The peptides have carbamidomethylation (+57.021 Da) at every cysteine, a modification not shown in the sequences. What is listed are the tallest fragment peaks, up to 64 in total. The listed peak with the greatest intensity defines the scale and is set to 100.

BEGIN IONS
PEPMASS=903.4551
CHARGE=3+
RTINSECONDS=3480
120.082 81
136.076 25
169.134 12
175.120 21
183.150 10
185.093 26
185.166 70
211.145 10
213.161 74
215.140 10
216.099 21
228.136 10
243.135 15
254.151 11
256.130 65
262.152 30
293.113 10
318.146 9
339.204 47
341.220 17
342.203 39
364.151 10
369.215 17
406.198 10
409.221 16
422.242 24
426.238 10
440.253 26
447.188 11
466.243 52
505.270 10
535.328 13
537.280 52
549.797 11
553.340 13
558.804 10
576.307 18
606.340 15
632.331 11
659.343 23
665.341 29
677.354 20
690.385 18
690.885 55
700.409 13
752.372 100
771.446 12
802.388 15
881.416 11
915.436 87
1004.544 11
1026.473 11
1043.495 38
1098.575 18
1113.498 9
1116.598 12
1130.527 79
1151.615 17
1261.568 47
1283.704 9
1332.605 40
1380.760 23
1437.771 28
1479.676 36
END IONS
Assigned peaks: 752.372 y7; 915.436 y8; 120.082 immonium F; 1130.527 y10; 213.161 b2; 185.166 a2; 466.243 y4; 537.280 y5; 339.204 internal-PLQ; 1261.568 y11; 1332.605 y12; 342.203 b3; 1043.495 y9; 1479.676 y13; 262.152 y2; 665.341 y6; 440.253 internal-TPLQ; 136.076 immonium Y; 659.343 b6-H2O; 175.120 y1; 216.099 internal-SQ; 677.354 b6; 576.307 b5; 409.221 y3; 243.135 internal-LE; 553.340 internal-PLQTL; 700.409 internal-PLQTLF; 1116.598 b10; 1026.473 y9-NH3; 183.150 internal-PL-CO; 406.198 internal-LEY; 505.270 b4; 211.145 internal-PL; 364.151 internal-EYA; 293.113 internal-EY; 215.140 internal-TL; 1113.498 y10-NH3
ID: VLEYATPLQTLFAMSQYSQAGFSR, probability 99%
Calculated mass: 2707.3316 Da
Error: +4.4 ppm
Taxon: Homo sapiens
Observed mass: 2707.343 Da
Termini: one end was not made by the enzyme

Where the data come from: Origin (species): Homo sapiens. Enzyme: trypsin. Setup: Q Exactive, HCD.